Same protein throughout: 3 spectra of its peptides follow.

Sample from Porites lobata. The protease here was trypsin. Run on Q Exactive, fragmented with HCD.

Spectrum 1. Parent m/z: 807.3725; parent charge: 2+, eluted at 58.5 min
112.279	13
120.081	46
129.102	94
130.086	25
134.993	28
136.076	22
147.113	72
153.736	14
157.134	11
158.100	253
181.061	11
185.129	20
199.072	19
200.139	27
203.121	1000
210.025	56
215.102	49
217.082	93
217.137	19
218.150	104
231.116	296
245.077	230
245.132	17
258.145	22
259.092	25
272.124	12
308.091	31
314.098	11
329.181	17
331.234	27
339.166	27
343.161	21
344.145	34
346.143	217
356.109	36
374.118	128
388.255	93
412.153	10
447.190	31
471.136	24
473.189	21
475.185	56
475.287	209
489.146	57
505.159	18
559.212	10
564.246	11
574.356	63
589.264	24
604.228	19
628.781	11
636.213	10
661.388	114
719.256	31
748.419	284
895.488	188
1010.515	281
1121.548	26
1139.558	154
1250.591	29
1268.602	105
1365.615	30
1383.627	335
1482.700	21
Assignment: MVDEEDFSSVSGLAK
Confidence: confident, 99%
Peaks accounted for: 203.12 a2, 1383.63 y13, 231.12 b2, 748.42 y8, 1010.52 y10, 245.08 int DE, 346.14 b3, 475.29 y5, 895.49 y9, 1139.56 y11, 374.12 int DEE, 661.39 y7, 1268.60 y12, 218.15 y2, 129.10 y1-H2O, 217.08 int DE-CO, 388.26 y4, 147.11 y1, 574.36 y6, 489.15 int DEED, 475.19 b4, 215.10 int VD, 120.08 immonium F, 356.11 int DEE-H2O, 344.15 int VDE, 447.19 a4, 719.26 b6, 1365.62 y13-H2O, 1250.59 y12-H2O, 200.14 y2-H2O, 331.23 y3, 1121.55 y11-H2O, 130.09 y1-NH3, 259.09 int EE, 258.15 int SGL, 1482.70 y14, 473.19 int VDEE, 185.13 int LA, 604.23 b5, 329.18 int SGLA, 157.13 int LA-CO

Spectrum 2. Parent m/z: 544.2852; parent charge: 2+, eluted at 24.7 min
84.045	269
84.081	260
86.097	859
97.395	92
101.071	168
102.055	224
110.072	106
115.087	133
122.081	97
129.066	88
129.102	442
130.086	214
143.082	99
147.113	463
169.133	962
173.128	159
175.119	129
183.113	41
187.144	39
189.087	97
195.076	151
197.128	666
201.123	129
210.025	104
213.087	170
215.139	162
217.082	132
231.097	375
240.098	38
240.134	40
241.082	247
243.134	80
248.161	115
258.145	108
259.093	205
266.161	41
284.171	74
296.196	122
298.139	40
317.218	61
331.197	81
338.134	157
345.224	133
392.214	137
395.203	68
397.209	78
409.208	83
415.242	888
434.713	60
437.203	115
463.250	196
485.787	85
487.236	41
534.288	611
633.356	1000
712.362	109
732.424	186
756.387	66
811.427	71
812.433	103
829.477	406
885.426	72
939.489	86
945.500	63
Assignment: EEPVVAAGSTK
Confidence: confident, 99%
Peaks accounted for: 633.36 y7, 169.13 int PV-CO, 415.24 y9++, 197.13 int PV, 534.29 y6, 147.11 y1, 129.10 y1-H2O, 829.48 y9, 231.10 a2, 84.05 immonium E-H2O, 84.08 immonium K-NH3, 241.08 b2-H2O, 102.06 a1, 130.09 y1-NH3, 259.09 b2, 463.25 y5, 732.42 y8, 101.07 int AG-CO, 338.13 b3-H2O, 392.21 y4, 115.09 int AA-CO, 296.20 int PVV, 248.16 y2, 437.20 b4-H2O, 143.08 int AA, 189.09 int ST, 129.07 int AG

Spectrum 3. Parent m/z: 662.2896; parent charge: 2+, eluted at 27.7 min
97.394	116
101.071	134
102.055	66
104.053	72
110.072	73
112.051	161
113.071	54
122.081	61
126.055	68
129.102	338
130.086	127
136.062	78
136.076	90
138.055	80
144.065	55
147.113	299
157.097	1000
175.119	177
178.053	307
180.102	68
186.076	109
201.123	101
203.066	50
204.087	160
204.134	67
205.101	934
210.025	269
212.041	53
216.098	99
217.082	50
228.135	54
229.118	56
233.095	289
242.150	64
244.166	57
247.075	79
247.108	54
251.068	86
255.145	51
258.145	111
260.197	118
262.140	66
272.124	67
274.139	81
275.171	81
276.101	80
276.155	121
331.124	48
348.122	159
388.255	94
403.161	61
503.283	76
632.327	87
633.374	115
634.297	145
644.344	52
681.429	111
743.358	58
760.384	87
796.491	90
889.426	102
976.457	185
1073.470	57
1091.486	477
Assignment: TMDSEQEDLQK
Confidence: confident, 99%
Peaks accounted for: 205.10 a2, 1091.49 y9, 129.10 y1-H2O, 147.11 y1, 233.10 b2, 976.46 y8, 348.12 b3, 101.07 immonium Q, 130.09 y1-NH3, 258.15 y2-NH3, 889.43 y7, 388.26 y3, 760.38 y6, 632.33 y5, 275.17 y2, 503.28 y4, 104.05 immonium M, 102.06 immonium E, 743.36 y6-NH3, 1073.47 y9-H2O

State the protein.
Uncharacterized protein (PLOB_00002205, A0ABN8Q518).

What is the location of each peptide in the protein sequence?
EEPVVAAGSTK (352-362), TMDSEQEDLQK (381-391), MVDEEDFSSVSGLAK (480-494).

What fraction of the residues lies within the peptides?
Of the 572 residues in the protein, the peptides cover 37, or 6%.